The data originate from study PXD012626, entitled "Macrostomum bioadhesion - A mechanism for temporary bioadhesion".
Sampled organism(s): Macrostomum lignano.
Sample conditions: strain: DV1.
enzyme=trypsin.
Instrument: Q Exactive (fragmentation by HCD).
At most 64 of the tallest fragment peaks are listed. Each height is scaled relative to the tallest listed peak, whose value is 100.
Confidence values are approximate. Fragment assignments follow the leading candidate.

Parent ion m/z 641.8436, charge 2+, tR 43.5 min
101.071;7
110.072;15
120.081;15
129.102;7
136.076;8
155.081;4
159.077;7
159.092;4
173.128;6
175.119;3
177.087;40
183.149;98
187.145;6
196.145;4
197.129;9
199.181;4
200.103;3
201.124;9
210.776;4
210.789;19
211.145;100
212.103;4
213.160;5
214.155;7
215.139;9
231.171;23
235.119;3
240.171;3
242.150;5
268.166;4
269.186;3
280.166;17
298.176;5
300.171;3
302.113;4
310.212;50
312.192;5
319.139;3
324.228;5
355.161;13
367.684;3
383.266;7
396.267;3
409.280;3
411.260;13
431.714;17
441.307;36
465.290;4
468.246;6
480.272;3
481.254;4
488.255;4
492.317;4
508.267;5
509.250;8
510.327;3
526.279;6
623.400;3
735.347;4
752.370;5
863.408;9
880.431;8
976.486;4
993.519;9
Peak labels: y2 +TG (177.087), b2 +QL (242.150), b4 +FH (526.279), b6 +PE (752.370), b7 +Q (880.431), b8 +L (993.519), y2-H2O (159.077), b4-H2O (508.267), b4-NH3 (509.250), b6-NH3 (735.347), b6-H2O++ (367.684), b7-NH3 (863.408), b7-H2O++ (431.714), b8-NH3 (976.486), b8-H2O++ (488.255), a1 (101.071), a2 (214.155), int(PEQ) (355.161), int(PEQL) (468.246), imm(H) (110.072), imm(F) (120.081)
Putative peptide: QLFHPEQLITG
Assignment confidence: confident
Modified residues: none | Chemical formula: C59H91N15O17 | Precursor mass error: +0.7 ppm | Matched intensity: 28% | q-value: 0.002 | Specificity: one end was not made by the enzyme | Residues the ladder does not order: Q1-L2, F3-H4, P5-E6, T10-G11